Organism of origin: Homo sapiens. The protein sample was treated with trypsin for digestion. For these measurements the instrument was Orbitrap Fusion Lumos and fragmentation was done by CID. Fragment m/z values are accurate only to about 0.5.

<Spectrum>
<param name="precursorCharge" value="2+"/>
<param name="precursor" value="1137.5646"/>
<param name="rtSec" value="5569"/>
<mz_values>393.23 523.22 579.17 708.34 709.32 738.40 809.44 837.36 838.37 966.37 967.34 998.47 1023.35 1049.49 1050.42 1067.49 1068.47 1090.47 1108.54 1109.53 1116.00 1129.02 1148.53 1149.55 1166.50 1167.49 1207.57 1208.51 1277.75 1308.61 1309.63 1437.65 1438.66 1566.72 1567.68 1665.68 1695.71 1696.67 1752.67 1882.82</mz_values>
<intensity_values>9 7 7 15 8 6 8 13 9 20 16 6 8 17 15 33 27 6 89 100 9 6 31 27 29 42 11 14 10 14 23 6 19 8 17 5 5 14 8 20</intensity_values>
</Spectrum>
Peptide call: [TMT6plex]-YWEEETVPTTAGASPGPPR [confident]
Modifications: a TMT 6/10/11-plex tag on the N-terminus
Formula: C99[13C]4H153N24[15N]O33
Mass error: -0.9 ppm
Explained intensity: 58%
Cleavages seen: 10 of 18
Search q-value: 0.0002
Protein match: WD repeat-containing protein 46 (WDR46, O15213)
Protein positions: 28-46
Neutral mass: 2273.115 Da
Labelled peaks:
1108.54	y12
1067.49	b6
1148.53	b7-H2O
1166.50	b7
1068.47	b6 M+1
1149.55	b7-H2O M+1
966.37	b5
1049.49	b6-H2O
967.34	b5 M+1
708.34	b3
1050.42	b6-H2O M+1
1308.61	y14
837.36	b4
1207.57	y13
393.23	b1
838.37	b4 M+1
709.32	b3 M+1
809.44	y9
1566.72	y16
579.17	b2
523.22	y5
1090.47	y12-H2O
738.40	y8
1695.71	y17